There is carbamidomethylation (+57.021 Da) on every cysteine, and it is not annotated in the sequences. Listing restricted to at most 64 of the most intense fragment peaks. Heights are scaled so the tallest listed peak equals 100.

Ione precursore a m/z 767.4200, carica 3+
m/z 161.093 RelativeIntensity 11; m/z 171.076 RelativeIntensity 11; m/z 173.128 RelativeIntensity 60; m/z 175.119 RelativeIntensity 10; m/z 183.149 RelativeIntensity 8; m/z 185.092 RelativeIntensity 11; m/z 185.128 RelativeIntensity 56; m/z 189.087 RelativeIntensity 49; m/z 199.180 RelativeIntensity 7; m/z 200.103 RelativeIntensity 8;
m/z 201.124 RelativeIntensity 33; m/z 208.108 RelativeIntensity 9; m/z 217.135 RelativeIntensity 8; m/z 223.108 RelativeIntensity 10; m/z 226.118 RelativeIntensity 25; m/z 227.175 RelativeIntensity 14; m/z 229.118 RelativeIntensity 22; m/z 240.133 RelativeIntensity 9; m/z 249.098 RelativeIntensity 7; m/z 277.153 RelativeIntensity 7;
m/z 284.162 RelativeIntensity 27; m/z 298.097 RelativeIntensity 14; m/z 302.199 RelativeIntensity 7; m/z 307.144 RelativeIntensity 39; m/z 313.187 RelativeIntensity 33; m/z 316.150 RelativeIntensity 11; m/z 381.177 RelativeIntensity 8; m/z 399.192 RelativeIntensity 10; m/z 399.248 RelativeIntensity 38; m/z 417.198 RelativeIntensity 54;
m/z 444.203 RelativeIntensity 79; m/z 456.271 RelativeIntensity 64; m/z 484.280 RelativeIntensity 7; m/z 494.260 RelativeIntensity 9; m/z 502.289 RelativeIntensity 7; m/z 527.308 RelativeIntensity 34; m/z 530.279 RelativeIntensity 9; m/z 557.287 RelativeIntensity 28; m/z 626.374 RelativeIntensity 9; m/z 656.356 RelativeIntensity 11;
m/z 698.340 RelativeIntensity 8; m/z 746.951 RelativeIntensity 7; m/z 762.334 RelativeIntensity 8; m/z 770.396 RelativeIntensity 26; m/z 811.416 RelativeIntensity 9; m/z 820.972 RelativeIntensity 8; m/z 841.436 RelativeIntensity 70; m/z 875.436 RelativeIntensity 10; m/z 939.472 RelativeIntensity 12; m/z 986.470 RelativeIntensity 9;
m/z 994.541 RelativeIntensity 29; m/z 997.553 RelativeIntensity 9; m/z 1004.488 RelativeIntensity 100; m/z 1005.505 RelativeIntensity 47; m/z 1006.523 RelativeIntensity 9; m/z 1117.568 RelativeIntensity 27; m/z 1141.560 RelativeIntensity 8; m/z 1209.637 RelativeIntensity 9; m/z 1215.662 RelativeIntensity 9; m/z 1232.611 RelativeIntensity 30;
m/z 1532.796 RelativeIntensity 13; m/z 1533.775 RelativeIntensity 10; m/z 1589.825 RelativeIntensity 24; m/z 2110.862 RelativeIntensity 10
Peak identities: 307.144 y2, 316.150 int. SLD, 417.198 int. TSLD, 444.203 y3, 557.287 y4, 656.356 y5, 770.396 y6, 841.436 y7, 997.553 b17^2, 1232.611 y10, 1533.775 y13
Matches: {"RNNILRTSLDLYANVIHCK": "fairly confident, 90%"}
Modified residues: only the fixed ones
Chemical formula: C99H166N32O29S
Mass error: +7.1 ppm
Cleavages seen: 8 of 18
From protein: Isocitrate dehydrogenase [NAD] subunit gamma, mitochondrial (IDH3G, P51553)
Observed mass: 2299.238 Da
Order not shown by the fragments: R1-R6, T7-L9, D10-Y12, C18-K19

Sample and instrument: Source organism: Homo sapiens. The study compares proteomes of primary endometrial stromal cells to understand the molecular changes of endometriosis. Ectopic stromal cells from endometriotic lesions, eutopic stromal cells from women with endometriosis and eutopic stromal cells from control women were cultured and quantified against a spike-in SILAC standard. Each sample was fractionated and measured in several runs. Sample conditions: material: eutopic endometrial stromal cells; method: SILAC spike-in standard, Q Exactive LC-MS/MS. Fragmentation: HCD.